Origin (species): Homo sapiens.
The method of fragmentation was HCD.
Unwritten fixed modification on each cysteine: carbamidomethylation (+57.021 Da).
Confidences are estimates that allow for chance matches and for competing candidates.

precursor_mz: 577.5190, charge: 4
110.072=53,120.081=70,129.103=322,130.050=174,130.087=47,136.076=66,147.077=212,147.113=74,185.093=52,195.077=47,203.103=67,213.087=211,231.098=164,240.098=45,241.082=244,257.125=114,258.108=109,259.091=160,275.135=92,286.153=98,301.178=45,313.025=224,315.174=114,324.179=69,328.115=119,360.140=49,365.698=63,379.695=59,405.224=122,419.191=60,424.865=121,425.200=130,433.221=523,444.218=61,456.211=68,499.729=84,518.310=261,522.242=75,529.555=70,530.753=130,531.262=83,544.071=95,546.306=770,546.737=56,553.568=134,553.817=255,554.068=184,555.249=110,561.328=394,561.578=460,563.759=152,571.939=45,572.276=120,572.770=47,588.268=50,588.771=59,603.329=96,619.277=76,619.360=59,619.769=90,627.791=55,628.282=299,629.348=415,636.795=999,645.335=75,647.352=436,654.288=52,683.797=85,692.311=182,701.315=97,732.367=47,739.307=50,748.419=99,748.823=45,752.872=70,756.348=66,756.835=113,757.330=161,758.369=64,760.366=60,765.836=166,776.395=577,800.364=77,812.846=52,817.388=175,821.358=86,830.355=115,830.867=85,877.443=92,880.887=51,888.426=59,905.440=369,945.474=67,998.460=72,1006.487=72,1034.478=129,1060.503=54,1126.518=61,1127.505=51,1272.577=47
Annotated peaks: 147.08 y1 +Q | 275.14 y2 +Q | 531.26 y9^2 | 588.77 y10^2 +D | 425.20 y11^3 +P | 830.87 y14^2 +EEE | 286.15 b2 +RE | 433.22 b3 +F | 546.31 b4 +L | 647.35 b5 +T | 324.18 b5^2 | 776.40 b6 +E | 905.44 b7 +E | 1034.48 b8 +E | 130.05 y1-NH3 | 257.13 y2-H2O | 258.11 y2-NH3 | 629.35 b5-H2O | 315.17 b5-H2O^2 | 379.70 b6-H2O^2 | 444.22 b7-H2O^2 | 405.22 a3 | 518.31 a4 | 619.36 a5 | 877.44 a7 | 1006.49 a8 | 328.12 int(PDD) | 360.14 int(TEE) | 456.21 int(PDDK) | 120.08 imm F
Peptide matches: {"REFLTEEEPDDKGDKKN(+0.98)QQ": 0.80, "REFLTEEEPDDKGDKKNQ(+0.98)Q": 0.05}
These differ only in where the modification sits.
Taxon: Homo sapiens